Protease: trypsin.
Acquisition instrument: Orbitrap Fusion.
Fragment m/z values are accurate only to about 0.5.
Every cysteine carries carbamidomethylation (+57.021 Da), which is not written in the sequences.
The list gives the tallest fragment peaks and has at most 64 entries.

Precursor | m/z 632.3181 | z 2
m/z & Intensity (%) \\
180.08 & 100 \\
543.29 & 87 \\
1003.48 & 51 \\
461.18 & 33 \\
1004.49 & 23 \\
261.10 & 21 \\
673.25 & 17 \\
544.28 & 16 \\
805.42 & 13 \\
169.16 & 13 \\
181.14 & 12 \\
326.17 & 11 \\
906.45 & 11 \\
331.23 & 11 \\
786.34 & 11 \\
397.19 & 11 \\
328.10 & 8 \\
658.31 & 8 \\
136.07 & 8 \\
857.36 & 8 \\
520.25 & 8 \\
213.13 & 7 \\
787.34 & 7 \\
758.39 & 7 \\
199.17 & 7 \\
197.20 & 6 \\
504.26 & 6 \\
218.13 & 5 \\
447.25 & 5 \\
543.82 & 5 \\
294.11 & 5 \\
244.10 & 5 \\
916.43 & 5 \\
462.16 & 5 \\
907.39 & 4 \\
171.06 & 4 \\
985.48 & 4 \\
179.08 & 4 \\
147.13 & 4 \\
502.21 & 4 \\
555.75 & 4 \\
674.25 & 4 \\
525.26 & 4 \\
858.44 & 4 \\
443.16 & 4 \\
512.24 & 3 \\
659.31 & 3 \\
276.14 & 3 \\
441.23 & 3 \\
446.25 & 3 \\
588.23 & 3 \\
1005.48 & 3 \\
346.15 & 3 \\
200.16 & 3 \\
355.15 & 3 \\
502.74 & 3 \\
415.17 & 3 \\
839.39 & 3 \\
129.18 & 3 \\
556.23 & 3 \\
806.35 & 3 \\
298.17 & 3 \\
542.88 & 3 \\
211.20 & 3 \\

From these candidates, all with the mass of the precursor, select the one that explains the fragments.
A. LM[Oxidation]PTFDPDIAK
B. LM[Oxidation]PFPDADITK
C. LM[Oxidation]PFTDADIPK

Candidate A.

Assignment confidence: 99%
Peak identities: 147.13 = y1 +K | 218.13 = y2 +A | 331.23 = y3 +I | 446.25 = y4 +D | 543.29 = y5 +P | 658.31 = y6 +D | 805.42 = y7 +F | 906.45 = y8 +T | 1003.48 = y9 +P | 502.21 = y9^2+ | 261.10 = b2 +LM[Oxidation] | 129.18 = y1-H2O | 525.26 = y5-H2O | 985.48 = y9-H2O | 441.23 = b4-H2O | 588.23 = b5-H2O | 659.31 = y6 13C | 806.35 = y7 13C | 907.39 = y8 13C | 1004.49 = y9 13C